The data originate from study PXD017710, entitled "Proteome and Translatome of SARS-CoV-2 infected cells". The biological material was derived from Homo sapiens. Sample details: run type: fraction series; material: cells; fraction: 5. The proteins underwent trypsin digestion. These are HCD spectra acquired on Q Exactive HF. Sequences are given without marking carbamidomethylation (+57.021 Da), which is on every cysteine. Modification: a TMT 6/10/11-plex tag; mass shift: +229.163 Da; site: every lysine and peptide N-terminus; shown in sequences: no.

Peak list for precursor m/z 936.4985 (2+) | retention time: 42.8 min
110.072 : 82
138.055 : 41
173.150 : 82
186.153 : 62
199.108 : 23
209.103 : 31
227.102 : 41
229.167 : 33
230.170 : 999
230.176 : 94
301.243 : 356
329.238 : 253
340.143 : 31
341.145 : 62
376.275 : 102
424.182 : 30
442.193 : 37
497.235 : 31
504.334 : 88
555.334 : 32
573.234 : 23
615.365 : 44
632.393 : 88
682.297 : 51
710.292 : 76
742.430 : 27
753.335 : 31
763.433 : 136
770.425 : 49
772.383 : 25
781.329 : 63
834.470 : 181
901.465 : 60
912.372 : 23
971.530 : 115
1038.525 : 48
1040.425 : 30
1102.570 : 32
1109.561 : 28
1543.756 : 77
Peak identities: 376.275 y1 +K | 504.334 y2 +Q | 632.393 y3 +Q | 763.433 y4 +M | 834.470 y5 +A | 971.530 y6 +H | 1102.570 y7 +M | 1543.756 y11 | 772.383 y11^2 | 329.238 b1 +V | 555.334 b3 +PE | 770.425 b5 +NT | 901.465 b6 +M | 1038.525 b7 +H | 1109.561 b8 +A | 615.365 y3-NH3 | 301.243 a1 | 742.430 a5 | 199.108 int PE-CO | 209.103 int HA | 227.102 int PE | 340.143 int MHA | 341.145 int PEN | 442.193 int PENT | 573.234 int PENTM | 710.292 int PENTMH | 110.072 immonium H | 230.170 whole tag
Peptide: VPENTMHAMQQK
Probability: 0.99
Also possible: none
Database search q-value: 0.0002
Protein: Alpha-actinin-1 (ACTN1, P12814)
Organism: Homo sapiens
Observed mass: 1870.982 Da
Stretches of unproven order: P2-E3, N4-T5